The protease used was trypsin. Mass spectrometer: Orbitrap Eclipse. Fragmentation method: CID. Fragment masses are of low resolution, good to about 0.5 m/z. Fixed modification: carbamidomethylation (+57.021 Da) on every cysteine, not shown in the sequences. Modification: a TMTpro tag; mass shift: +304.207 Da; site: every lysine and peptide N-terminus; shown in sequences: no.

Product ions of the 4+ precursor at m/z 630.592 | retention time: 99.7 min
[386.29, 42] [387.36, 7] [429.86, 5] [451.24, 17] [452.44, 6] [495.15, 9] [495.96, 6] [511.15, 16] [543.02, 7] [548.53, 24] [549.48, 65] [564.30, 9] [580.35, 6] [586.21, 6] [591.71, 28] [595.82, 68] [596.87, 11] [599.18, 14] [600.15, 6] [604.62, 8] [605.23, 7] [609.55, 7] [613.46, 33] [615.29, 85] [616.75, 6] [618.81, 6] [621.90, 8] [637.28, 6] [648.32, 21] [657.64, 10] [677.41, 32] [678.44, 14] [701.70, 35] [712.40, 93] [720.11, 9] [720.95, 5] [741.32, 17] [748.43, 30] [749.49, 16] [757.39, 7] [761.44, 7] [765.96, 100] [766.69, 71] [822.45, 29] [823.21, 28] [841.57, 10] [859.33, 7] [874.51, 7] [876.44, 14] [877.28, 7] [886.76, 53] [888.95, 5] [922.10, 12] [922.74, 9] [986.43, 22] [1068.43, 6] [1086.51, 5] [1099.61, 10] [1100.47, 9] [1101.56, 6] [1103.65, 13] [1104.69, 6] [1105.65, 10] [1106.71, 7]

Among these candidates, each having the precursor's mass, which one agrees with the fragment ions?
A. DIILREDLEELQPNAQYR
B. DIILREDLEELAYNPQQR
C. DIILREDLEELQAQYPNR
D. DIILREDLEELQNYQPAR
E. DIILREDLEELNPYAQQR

The answer is C, DIILREDLEELQAQYPNR. Ion types: b and y; matched: 9 for A, 7 for B, 14 for C, 9 for D and 7 for E.

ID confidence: 99%
Peak annotations: 386.29 y3; 387.36 y3 isotope; 549.48 y4; 580.35 b7++; 677.41 y5; 678.44 y5 isotope; 701.70 b9++; 748.43 y6; 749.49 y6 isotope; 765.96 b10++; 822.45 b11++; 876.44 y7; 877.28 y7 isotope; 886.76 b12++; 922.10 b13++; 986.43 b14++